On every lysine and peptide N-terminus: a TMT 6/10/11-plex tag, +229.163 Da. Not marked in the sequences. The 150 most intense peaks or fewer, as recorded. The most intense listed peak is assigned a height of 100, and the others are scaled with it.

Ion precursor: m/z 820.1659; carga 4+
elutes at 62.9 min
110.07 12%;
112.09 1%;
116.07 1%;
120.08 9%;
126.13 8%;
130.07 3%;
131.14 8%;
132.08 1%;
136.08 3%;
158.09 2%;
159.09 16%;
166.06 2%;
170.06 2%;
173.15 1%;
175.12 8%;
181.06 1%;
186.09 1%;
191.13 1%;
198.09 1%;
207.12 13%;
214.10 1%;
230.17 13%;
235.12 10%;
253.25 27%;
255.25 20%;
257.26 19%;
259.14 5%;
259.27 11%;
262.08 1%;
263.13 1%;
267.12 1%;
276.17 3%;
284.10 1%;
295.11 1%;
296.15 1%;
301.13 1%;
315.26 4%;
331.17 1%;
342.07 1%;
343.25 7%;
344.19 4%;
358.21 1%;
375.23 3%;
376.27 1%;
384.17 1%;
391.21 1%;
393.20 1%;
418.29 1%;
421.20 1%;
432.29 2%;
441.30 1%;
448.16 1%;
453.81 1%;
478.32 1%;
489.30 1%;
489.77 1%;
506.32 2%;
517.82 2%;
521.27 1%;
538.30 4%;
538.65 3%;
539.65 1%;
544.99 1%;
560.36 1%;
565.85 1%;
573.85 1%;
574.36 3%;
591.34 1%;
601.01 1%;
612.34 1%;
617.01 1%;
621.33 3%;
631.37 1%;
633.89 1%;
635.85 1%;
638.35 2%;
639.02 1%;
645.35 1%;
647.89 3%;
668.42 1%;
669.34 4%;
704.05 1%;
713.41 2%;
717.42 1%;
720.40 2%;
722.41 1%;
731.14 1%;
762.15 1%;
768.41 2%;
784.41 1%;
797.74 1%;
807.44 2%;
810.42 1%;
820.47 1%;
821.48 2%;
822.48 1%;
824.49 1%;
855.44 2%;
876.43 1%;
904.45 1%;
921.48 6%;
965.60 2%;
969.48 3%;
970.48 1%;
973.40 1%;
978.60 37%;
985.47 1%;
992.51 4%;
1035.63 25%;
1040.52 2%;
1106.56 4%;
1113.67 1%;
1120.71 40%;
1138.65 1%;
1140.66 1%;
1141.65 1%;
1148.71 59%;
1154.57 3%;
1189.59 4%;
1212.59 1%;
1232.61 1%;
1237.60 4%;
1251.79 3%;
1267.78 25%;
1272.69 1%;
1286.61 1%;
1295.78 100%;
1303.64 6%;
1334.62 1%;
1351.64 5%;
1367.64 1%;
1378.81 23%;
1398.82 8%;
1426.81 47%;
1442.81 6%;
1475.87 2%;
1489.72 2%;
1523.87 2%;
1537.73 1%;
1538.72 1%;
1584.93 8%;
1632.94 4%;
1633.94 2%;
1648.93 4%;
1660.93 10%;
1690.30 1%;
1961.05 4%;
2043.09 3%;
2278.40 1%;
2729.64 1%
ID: LYKDGIFM(ox)PHWNM(ox)NANSVMYVTR, probability 0.90 or LYKDGIFMPHW(ox)NM(ox)NANSVMYVTR, probability 0.10
These differ only in where the modification sits.
Modifications: oxidation on M8 and oxidation on M13
Chemical formula: C142[13C]8H227N35[15N]2O39S3
Precursor mass error: +1.7 ppm
From protein: Cupin type-1 domain-containing protein (KIW84_032049, A0A9D4XTC5)
Residues: 432-454
Neutral mass: 3276.634 Da
Fragment matches under the best match: 110.07 is H immonium | 112.09 is R-NH3 immonium | 120.08 is F immonium | 126.13 is tag reporter | 131.14 is tag reporter | 136.08 is Y immonium | 158.09 is y1-NH3 | 159.09 is W immonium | 175.12 is y1 | 186.09 is int NA | 207.12 is int PH-CO | 230.17 is intact tag | 235.12 is int PH | 259.14 is y2-NH3 | 262.08 is int NM(ox) | 267.12 is int FM(ox)-CO | 276.17 is y2 | 295.11 is int FM(ox) | 301.13 is int WN | 315.26 is a1 | 343.25 is b1 | 358.21 is y3-NH3 | 375.23 is y3 | 421.20 is int PHW | 432.29 is b3++ | 448.16 is int WNM(ox) | 478.32 is a2 | 506.32 is b2 | 521.27 is y4-NH3 | 538.30 is y4 | 565.85 is b6-H2O++ | 669.34 is y5 | 768.41 is y6 | 855.44 is y7 | 969.48 is y8 | 970.48 is y8 M+1 | 978.60 is b4 | 1035.63 is b5 | 1040.52 is y9 | 1120.71 is a6 | 1148.71 is b6 | 1154.57 is y10 | 1237.60 is y11-CH4SO | 1267.78 is a7 | 1295.78 is b7 | 1351.64 is y12-CH4SO | 1378.81 is b8-CH4SO | 1442.81 is b8 | 1475.87 is b9-CH4SO

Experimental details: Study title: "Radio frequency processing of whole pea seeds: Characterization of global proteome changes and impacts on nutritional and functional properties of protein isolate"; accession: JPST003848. Sampled organism(s): Lathyrus oleraceus subsp. oleraceus. Sample conditions: material: seed protein isolate. Peptides were produced with trypsin as the protease. Analysis was carried out on Q Exactive.